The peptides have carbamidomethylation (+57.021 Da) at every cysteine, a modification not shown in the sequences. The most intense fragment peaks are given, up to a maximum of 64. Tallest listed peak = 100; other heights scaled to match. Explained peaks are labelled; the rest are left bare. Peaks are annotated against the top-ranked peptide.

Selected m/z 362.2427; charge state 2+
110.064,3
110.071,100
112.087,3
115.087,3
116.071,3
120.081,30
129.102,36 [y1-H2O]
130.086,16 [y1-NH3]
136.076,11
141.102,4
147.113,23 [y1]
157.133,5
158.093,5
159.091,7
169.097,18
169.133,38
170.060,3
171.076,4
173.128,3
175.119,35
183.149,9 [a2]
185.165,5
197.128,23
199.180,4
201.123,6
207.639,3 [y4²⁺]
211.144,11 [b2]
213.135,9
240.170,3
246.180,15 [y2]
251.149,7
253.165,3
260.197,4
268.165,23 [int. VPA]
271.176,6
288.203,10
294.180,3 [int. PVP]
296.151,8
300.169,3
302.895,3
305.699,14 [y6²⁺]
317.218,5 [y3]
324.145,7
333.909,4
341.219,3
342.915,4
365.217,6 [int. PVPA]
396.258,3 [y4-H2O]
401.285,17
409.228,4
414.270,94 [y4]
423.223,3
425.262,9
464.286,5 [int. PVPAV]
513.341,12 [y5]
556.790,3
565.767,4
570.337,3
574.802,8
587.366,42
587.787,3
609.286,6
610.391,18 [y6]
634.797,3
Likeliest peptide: LPVPAVK
Posterior probability: 98%
Bond coverage: 6 of 6 | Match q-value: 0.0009 | Taxon: Homo sapiens

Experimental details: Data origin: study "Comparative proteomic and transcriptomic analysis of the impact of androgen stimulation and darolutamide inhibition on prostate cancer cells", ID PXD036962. organism=Homo sapiens. enzyme=trypsin. The instrument in this experiment was Q Exactive Plus; ions were fragmented by HCD.